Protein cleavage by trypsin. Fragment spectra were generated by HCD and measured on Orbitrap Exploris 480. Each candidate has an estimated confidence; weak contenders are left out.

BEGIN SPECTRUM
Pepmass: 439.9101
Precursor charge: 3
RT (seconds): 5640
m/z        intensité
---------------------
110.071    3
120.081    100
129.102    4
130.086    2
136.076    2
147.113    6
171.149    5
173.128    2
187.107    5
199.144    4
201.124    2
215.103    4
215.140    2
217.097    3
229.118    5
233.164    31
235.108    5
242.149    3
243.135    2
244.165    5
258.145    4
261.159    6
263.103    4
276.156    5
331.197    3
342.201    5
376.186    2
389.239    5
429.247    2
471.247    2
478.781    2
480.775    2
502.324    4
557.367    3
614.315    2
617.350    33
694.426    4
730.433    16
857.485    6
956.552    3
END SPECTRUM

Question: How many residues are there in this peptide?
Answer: It contains 11 residues.

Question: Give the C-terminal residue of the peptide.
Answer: K, lysine.

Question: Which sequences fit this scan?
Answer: FDVVYHLLSPK (prob. 0.99)

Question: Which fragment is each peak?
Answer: 110.071 (imm H), 120.081 (imm F), 129.102 (y1-H2O), 130.086 (y1-NH3), 136.076 (imm Y), 147.113 (y1), 171.149 (internal VV-CO), 173.128 (internal LS-CO), 187.107 (internal DV-CO), 199.144 (internal VV), 201.124 (internal LS), 215.103 (internal DV), 235.108 (a2), 244.165 (y2), 263.103 (b2), 331.197 (y3), 429.247 (y7++), 478.781 (y8++), 557.367 (y5), 694.426 (y6), 857.485 (y7), 956.552 (y8)
Likely co-fragmented peptide: FLDLLEK, charge 2, m/z 439.25; its peaks: 261.159 (b2), 276.156 (y2), 376.186 (b3), 389.239 (y3), 502.324 (y4), 617.350 (y5), 730.433 (y6)